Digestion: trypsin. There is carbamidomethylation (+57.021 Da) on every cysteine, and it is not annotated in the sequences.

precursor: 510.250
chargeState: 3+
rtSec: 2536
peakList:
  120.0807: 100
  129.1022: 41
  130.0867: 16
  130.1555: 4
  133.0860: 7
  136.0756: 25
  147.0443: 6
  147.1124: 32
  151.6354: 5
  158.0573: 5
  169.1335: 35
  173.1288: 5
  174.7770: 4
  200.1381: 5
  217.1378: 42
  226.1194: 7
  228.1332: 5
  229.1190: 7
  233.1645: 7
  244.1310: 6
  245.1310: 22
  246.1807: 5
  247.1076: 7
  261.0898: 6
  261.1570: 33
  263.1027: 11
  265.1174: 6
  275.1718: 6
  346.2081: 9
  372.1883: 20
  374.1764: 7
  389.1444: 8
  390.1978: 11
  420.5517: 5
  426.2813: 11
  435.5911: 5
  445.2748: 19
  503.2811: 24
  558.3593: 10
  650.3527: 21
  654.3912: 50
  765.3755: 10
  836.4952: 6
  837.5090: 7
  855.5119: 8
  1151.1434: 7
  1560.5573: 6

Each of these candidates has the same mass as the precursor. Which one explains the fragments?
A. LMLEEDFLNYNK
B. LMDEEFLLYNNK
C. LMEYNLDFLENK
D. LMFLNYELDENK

Choice C, LMEYNLDFLENK. Matched b and y ions stand at 3 for A, 3 for B, 8 for C and 5 for D.

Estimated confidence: confident
Annotated peaks: 120.08 is immonium F, 129.10 is y1-H2O, 130.09 is y1-NH3, 136.08 is immonium Y, 147.11 is y1, 200.14 is internal NL-CO, 217.14 is a2, 228.13 is internal NL, 229.12 is internal LD, 244.13 is y2-NH3, 245.13 is b2, 261.09 is internal ME, 261.16 is y2, 263.10 is internal DF, 372.19 is y3-H2O, 374.18 is b3, 390.20 is y3, 503.28 is y4, 650.35 is y5, 765.38 is y6